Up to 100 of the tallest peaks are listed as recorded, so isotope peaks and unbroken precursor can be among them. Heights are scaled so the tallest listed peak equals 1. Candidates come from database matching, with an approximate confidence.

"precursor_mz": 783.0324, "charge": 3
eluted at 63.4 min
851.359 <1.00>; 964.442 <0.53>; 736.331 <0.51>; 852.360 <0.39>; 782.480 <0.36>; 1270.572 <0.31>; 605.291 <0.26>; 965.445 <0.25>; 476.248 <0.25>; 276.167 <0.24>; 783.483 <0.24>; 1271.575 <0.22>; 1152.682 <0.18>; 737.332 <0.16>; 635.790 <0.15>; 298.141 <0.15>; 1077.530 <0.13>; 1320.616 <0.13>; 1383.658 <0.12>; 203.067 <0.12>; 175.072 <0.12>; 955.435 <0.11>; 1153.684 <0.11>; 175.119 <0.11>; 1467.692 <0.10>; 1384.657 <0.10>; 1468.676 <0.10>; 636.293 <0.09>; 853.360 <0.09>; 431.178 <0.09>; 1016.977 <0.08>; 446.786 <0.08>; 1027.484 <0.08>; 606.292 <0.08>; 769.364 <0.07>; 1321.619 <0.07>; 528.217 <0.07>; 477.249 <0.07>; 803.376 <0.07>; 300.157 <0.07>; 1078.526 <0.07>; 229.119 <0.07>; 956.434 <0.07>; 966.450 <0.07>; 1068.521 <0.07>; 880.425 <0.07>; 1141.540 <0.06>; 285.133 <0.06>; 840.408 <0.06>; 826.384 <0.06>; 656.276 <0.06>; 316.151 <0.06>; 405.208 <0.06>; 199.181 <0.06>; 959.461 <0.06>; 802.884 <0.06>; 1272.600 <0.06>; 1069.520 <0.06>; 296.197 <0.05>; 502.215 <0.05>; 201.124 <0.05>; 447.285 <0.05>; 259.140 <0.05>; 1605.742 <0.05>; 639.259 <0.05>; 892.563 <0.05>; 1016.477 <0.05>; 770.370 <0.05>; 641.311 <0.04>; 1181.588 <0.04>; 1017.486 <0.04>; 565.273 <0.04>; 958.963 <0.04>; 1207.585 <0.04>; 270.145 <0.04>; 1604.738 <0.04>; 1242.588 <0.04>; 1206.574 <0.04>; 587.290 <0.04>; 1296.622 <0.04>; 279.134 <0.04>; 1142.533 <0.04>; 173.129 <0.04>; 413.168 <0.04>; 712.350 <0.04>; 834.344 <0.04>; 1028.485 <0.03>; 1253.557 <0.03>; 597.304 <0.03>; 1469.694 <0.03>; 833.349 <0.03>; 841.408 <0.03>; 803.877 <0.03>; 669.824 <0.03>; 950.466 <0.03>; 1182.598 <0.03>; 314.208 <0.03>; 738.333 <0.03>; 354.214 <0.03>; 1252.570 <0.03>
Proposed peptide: DSLDALQHFNELIDMEAETR
ID confidence: 99%
Could also be: nothing close
Modified residues: none; Formula: C99H155N27O37S; Calculated mass: 2346.0798 Da; Mass error: -1.9 ppm; Matched intensity: 72%; Protein: Uncharacterized protein (FUG_LOCUS244960, A0A2H3FL03); Measured neutral mass: 2346.075 Da; Stretches of unproven order: D1-S2, L6-Q7
Fragment annotation: y1 (175.119); y2 (276.167); y3 (405.208); y4 (476.248); y5 (605.291); y6 (736.331); y7 (851.359); y8 (964.442); y9 (1077.530); y10 (1206.574); y11 (1320.616); y12 (1467.692); y13 (1604.738); y16²⁺ (958.963); y17²⁺ (1016.477); b2 (203.067); b3 (316.151); b4 (431.178); b5 (502.215); b8 (880.425); b9 (1027.484); b10 (1141.540); b11 (1270.572); b11²⁺ (635.790); b12 (1383.658); y2-NH3 (259.140); y7-H2O (833.349); b3-H2O (298.141); b4-H2O (413.168); b11-H2O (1252.570); b11-NH3 (1253.557); a2 (175.072); internal-SL-CO (173.129); internal-SL (201.124); internal-LD (229.119); internal-HF (285.133); internal-LDA (300.157); y4 iso1 (477.249); y5 iso1 (606.292); b11²⁺ iso1 (636.293); y6 iso1 (737.332); y6 iso2 (738.333); y7 iso1 (852.360); y7 iso2 (853.360); y16²⁺ iso1 (959.461); y8 iso1 (965.445); y8 iso2 (966.450); y17²⁺ iso1 (1016.977); y17²⁺ iso2 (1017.486); b9 iso1 (1028.485); y9 iso1 (1078.526); y10 iso1 (1207.585); b11 iso1 (1271.575); y11 iso1 (1321.619); b12 iso1 (1384.657); y13 iso1 (1605.742)

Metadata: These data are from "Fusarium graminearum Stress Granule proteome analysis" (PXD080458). This one is from Fusarium graminearum. Sample conditions: extract: stress granule-enriched fraction. Cleaved with trypsin. Which instrument? Q Exactive.